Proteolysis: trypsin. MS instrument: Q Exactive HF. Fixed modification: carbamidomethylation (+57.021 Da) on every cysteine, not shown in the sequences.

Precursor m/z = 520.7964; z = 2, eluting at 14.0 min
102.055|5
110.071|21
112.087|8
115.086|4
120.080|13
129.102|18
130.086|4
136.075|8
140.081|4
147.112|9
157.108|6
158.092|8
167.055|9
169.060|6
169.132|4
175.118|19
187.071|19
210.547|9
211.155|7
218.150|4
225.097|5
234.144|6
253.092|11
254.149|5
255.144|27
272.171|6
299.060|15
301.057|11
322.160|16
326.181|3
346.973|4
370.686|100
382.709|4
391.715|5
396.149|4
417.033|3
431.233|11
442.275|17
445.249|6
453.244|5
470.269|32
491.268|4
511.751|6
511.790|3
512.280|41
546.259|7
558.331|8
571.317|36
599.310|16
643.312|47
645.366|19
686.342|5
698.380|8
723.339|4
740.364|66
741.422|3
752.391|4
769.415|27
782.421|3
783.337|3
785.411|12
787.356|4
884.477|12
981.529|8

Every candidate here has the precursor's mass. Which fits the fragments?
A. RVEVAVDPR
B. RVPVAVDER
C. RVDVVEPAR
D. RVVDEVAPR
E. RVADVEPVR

D
Ion types: b and y; matched: 5 for A, 3 for B, 6 for C, 11 for D and 3 for E.

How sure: confident
Ion assignments:
102.06: Imm-E
112.09: Imm-R-NH3
157.11: y1-H2O
158.09: y1-NH3
175.12: y1
255.14: y2-NH3
272.17: y2
326.18: y3-NH3
442.28: y4
453.24: b4-NH3
470.27: b4
511.79: precursor-H2O++
512.28: precursor-NH3++
571.32: y5
599.31: b5
686.34: y6
698.38: b6
741.42: a7
752.39: b7-NH3
769.42: b7
785.41: y7
884.48: y8